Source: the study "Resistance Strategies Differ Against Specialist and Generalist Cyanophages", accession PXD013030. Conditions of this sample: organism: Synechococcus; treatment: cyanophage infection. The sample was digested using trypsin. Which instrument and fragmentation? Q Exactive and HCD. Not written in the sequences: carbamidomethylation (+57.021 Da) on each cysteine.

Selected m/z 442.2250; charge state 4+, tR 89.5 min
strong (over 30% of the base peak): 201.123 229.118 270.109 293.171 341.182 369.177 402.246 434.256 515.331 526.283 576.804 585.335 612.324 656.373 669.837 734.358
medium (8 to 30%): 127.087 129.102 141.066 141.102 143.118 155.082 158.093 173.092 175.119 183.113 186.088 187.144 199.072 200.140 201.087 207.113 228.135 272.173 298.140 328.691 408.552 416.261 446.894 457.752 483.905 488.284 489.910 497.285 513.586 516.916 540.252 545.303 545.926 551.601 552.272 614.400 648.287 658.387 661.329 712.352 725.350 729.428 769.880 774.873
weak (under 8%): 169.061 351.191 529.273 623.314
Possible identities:
  INAEDATHNFRPAPGR - 0.99
Formula: C75H116N26O24
Error: +3.0 ppm
Intensity explained: 30%
Cleavages seen: 10 of 15
Order not shown by the fragments: N9-R11, P12-G15
Fragment ions:
158.093,y1-NH3
175.119,y1
200.140,a2
228.135,b2
351.191,y9+++
408.552,y11+++
446.894,y12+++
457.752,y8++
489.910,y13+++
497.285,y5
513.586,y14+++
526.283,y9++
551.601,y15+++
576.804,y10++
612.324,y11++
661.329,y12-NH3++
669.837,y12++
725.350,y13-H2O++
734.358,y13++
769.880,y14++